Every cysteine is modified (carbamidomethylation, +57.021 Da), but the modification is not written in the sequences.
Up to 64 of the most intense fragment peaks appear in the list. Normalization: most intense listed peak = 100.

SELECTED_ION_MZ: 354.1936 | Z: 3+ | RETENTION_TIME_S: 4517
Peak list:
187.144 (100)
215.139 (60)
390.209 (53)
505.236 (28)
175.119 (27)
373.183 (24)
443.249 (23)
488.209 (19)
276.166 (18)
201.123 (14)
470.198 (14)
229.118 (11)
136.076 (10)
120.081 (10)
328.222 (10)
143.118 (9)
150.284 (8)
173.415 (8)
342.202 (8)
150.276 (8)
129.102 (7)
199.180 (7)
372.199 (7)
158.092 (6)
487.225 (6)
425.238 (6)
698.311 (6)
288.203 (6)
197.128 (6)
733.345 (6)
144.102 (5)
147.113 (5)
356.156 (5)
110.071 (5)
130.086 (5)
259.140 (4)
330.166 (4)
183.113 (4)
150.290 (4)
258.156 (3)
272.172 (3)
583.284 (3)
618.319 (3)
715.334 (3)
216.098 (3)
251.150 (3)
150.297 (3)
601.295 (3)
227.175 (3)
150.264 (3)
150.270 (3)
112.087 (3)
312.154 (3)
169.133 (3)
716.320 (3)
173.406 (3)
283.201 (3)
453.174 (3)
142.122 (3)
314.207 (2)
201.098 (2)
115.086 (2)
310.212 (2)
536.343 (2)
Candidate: TLLDIDNTR, 0.99
Elemental formula: C44H77N13O17
Precursor error: +2.8 ppm
Share of listed intensity explained: 74%
Cleavages seen: 7 of 8
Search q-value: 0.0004
Organism: Homo sapiens
Precursor neutral mass: 1059.559 Da
Identified fragments: immonium R-NH3 = 112.087, y1-NH3 = 158.092, y1 = 175.119, a2 = 187.144, b2-H2O = 197.128, internal LL-CO = 199.180, internal LD-CO = 201.123, b2 = 215.139, internal NT = 216.098, internal LL = 227.175, internal LD = 229.118, y2-H2O = 258.156, y2-NH3 = 259.140, y2 = 276.166, b3-H2O = 310.212, b3 = 328.222, internal LLD = 342.202, y3-H2O = 372.199, y3-NH3 = 373.183, y3 = 390.209, b4-H2O = 425.238, b4 = 443.249, y4-H2O = 487.225, y4-NH3 = 488.209, y4 = 505.236, y5-NH3 = 601.295, y5 = 618.319, y6-H2O = 715.334, y6-NH3 = 716.320, y6 = 733.345

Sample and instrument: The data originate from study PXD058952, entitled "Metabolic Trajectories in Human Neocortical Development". Sample: Homo sapiens. Proteins were subjected to digestion with trypsin. How were the spectra acquired? On Orbitrap Fusion, using HCD.